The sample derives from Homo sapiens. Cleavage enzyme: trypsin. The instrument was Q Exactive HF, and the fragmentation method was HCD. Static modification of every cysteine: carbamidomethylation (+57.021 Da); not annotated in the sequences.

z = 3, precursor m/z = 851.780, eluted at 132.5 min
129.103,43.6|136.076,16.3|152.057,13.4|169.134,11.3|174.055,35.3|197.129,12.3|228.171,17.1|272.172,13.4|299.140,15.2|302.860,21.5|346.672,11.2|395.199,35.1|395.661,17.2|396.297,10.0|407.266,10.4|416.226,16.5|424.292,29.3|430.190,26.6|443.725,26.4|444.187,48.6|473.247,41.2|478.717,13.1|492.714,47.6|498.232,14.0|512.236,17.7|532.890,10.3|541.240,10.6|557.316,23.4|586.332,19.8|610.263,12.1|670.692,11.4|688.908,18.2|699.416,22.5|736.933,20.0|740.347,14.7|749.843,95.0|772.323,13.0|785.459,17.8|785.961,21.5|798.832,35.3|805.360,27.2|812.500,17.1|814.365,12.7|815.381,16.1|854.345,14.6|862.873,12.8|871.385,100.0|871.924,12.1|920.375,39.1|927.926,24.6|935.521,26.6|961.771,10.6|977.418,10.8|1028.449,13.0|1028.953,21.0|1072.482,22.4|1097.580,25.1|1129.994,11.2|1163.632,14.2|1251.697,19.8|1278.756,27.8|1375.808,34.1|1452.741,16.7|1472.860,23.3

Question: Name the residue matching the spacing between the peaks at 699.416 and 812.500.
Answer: The residue mass of leucine or isoleucine (L/I) is 113.084, which matches the gap of 113.084.

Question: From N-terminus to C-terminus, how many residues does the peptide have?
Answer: It contains 24 residues.

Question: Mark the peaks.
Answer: [(416.226, "y4"), (473.247, "y5"), (586.332, "y6"), (699.416, "y7"), (812.500, "y8"), (1278.756, "y13"), (1375.808, "y14"), (1472.860, "y15"), (736.933, "y15++"), (785.459, "y16++"), (395.661, "b6++"), (444.187, "b7++"), (492.714, "b8++"), (541.240, "b9++"), (498.232, "b4-H3PO4"), (346.672, "b6-H3PO4++"), (395.199, "b7-H3PO4++"), (443.725, "b8-H3PO4++"), (935.521, "b18-H3PO4++"), (785.961, "y16++ M+1")]

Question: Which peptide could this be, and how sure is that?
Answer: ERET(+79.97)PPPPPPPPAANLLLLGPSGR
P(correct): 99%

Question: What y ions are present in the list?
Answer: y4, y5, y6, y7, y8, y13, y14, y15 and y16.

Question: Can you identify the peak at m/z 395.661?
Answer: m/z 395.661 is assigned as b6++, that is, the first 6 residues (ERETPP), charge 2+.

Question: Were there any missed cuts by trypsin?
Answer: 1, located after R2.

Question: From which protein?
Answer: Neuronal tyrosine-phosphorylated phosphoinositide-3-kinase adapter 1 (NYAP1, Q6ZVC0), residues 379 to 402.